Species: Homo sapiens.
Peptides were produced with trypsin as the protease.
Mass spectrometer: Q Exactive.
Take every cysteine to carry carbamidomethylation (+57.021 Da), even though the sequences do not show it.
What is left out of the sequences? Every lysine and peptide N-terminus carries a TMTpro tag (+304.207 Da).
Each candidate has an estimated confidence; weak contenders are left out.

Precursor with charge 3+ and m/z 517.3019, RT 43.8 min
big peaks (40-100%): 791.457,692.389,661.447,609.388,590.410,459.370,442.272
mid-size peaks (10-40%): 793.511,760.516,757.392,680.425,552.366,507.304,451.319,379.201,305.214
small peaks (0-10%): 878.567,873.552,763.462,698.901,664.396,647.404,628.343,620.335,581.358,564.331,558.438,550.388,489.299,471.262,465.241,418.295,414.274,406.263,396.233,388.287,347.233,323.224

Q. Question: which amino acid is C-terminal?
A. K (lysine).

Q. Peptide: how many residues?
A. Residues: 8.

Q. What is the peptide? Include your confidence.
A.
1) HWELAGTK	probable, 90%

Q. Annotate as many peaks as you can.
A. 305.214 = whole tag, 379.201 = b3^2+, 414.274 = a1, 442.272 = b1, 451.319 = y1, 471.262 = b5^2+, 552.366 = y2, 609.388 = y3, 628.343 = b2, 680.425 = y4, 757.392 = b3, 793.511 = y5

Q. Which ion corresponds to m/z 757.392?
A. For m/z 757.392, the assignment is b3: the first 3 residues (HWE), charge 1+.

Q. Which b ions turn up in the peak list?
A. b1, b2, b3 and b5.